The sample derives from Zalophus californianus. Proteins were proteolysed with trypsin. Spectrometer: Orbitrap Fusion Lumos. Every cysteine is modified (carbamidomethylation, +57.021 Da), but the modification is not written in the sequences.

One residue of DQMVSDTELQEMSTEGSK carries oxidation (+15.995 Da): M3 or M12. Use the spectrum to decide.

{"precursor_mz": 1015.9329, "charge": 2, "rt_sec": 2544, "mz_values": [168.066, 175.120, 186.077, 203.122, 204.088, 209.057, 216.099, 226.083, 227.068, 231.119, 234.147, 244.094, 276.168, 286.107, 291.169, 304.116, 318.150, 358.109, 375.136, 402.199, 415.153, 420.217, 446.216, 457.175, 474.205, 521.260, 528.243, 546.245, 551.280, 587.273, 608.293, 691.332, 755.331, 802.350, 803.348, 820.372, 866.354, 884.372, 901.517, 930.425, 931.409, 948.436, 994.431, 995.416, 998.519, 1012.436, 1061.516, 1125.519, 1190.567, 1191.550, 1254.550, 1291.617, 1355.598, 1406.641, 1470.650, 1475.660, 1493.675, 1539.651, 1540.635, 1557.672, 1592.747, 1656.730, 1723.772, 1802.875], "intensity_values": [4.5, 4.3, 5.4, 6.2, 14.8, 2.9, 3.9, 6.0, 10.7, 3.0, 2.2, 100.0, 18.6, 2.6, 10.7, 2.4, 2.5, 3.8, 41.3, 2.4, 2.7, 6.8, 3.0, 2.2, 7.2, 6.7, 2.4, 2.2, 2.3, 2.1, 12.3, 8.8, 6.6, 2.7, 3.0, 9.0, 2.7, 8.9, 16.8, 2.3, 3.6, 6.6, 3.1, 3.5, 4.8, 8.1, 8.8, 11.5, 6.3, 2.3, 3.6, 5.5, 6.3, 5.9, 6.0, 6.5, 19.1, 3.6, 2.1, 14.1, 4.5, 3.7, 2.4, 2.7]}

A fit to b3 at 375.136, y10 at 1125.519 and y14 at 1557.672 is obtained with M12 and not with M3. Modification site M12, peptide DQMVSDTELQEM[Oxidation]STEGSK.

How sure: very high
Ions assigned:
- 203.12: int. MV-28
- 216.10: a2
- 226.08: b2-18
- 227.07: b2-17
- 231.12: int. MV
- 234.15: y2
- 244.09: b2
- 286.11: int. SDT-18
- 291.17: y3
- 304.12: int. SDT
- 318.15: int. MVS
- 358.11: b3-17
- 375.14: b3
- 402.20: y4-18
- 420.22: y4
- 457.18: b4-17
- 474.21: b4
- 521.26: y5
- 608.29: y6
- 691.33: y7-64
- 755.33: y7
- 820.37: y8-64
- 866.35: y8-18
- 884.37: y8
- 948.44: y9-64
- 994.43: y9-18
- 995.42: y9-17
- 1012.44: y9
- 1061.52: y10-64
- 1125.52: y10
- 1190.57: y11-64
- 1254.55: y11
- 1291.62: y12-64
- 1355.60: y12
- 1406.64: y13-64
- 1470.65: y13
- 1493.68: y14-64
- 1539.65: y14-18
- 1540.64: y14-17
- 1557.67: y14
- 1592.75: y15-64
- 1656.73: y15
- 1723.77: y16-64